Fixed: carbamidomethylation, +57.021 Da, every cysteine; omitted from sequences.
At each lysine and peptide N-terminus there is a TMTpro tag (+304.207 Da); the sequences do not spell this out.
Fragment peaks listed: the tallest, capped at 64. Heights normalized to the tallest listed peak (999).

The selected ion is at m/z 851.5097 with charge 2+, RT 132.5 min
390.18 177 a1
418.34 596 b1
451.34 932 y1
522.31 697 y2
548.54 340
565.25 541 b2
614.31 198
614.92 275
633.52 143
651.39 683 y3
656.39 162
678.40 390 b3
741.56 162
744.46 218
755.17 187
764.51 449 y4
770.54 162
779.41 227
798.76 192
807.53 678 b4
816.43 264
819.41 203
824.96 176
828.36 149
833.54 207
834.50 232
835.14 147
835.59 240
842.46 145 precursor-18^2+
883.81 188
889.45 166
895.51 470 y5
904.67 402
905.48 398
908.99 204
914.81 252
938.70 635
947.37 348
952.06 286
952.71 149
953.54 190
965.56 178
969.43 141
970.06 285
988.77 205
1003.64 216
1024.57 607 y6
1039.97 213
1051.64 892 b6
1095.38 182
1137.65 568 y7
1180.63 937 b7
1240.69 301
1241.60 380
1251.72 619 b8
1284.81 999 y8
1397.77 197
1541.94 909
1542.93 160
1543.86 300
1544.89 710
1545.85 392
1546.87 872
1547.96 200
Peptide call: LFLEMLEAK - 99%
Error: +1.0 ppm
Matched intensity: 45%
Backbone bonds with an ion: 8 of 8
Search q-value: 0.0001
Neutral mass: 1701.005 Da

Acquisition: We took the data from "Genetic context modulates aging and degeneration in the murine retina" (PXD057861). Organism(s): Mus musculus. Protease used: trypsin. Spectra were acquired by CID fragmentation; the instrument was Orbitrap Eclipse. MS2 resolution: low (0.5 m/z tolerance).